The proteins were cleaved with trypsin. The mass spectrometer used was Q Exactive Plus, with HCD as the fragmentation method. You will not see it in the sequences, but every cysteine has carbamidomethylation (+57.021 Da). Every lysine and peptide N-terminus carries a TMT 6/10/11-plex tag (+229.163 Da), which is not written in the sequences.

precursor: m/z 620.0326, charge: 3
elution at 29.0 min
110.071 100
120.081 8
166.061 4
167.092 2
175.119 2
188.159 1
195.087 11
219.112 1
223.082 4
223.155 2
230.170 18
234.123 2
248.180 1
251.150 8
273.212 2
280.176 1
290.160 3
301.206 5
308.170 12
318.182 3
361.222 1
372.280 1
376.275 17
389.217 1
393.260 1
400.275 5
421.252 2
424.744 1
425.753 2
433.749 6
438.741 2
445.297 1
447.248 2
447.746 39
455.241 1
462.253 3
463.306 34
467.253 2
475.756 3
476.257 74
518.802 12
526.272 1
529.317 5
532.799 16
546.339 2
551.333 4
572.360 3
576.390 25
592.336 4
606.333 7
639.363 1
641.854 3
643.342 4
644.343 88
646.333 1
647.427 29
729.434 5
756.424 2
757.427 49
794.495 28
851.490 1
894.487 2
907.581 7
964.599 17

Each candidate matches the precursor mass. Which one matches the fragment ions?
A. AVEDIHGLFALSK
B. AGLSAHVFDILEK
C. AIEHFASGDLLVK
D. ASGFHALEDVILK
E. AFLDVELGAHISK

A; AVEDIHGLFALSK. Matching b and y ions: 19 for A, 2 for B, 2 for C, 3 for D and 6 for E.

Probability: 99%
Peak annotations:
immonium H: 110.071
immonium F: 120.081
int. HG-28: 167.092
int. HG: 195.087
int. FA: 219.112
y2-18^2+: 223.155
intact tag: 230.170
int. IH: 251.150
a1: 273.212
b1: 301.206
int. IHG: 308.170
int. GLF: 318.182
a2: 372.280
y1: 376.275
int. GLFA: 389.217
b2: 400.275
int. IHGL: 421.252
b6-18^2+: 438.741
y2-18: 445.297
b6^2+: 447.746
int. HGLF: 455.241
y2: 463.306
b7-18^2+: 467.253
b7^2+: 476.257
b3: 529.317
b8^2+: 532.799
y8^2+: 551.333
y3: 576.390
b9^2+: 606.333
b10^2+: 641.854
b4: 644.343
y4: 647.427
a5: 729.434
b5: 757.427
y5: 794.495
b6: 894.487
y6: 907.581
y7: 964.599